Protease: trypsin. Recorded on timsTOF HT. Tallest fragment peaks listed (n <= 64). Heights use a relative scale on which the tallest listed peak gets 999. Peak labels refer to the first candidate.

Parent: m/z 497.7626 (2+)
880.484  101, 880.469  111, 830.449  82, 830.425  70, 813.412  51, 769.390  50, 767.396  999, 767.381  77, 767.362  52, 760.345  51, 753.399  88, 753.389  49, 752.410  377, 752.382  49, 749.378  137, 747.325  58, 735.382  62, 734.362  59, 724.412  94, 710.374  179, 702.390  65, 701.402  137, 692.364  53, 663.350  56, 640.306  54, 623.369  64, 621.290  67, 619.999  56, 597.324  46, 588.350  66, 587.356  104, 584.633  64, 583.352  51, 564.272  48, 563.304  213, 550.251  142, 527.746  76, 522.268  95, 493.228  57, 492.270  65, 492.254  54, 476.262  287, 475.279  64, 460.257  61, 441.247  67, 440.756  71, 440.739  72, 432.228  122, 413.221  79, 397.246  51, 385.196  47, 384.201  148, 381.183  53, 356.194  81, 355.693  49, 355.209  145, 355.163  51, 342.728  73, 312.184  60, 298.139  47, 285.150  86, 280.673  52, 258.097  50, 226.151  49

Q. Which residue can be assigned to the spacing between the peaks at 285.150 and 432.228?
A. Peak-to-peak difference 147.078; matches phenylalanine (F), residue mass 147.068.

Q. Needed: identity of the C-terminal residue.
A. Lysine (K).

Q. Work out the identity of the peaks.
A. 355.209 y3+; 492.270 y4+; 563.304 y5+; 710.374 y6+; 355.693 y6++; 767.396 y7+; 384.201 y7++; 880.484 y8+; 440.739 y8++; 285.150 b3+; 432.228 b4+; 493.228 FAHH internal

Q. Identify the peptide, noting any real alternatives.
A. [Carbamyl]-ALGFAHHAK
How sure: 0.90

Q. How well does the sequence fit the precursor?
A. Calculated m/z: 497.7645; error: -3.8 ppm.

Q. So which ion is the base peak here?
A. m/z 767.396 corresponds to y7+, i.e. the last 7 residues (GFAHHAK), charge 1+.

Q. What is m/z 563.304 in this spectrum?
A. Ion y5+ is the peak at m/z 563.304: the last 5 residues (AHHAK), charge 1+.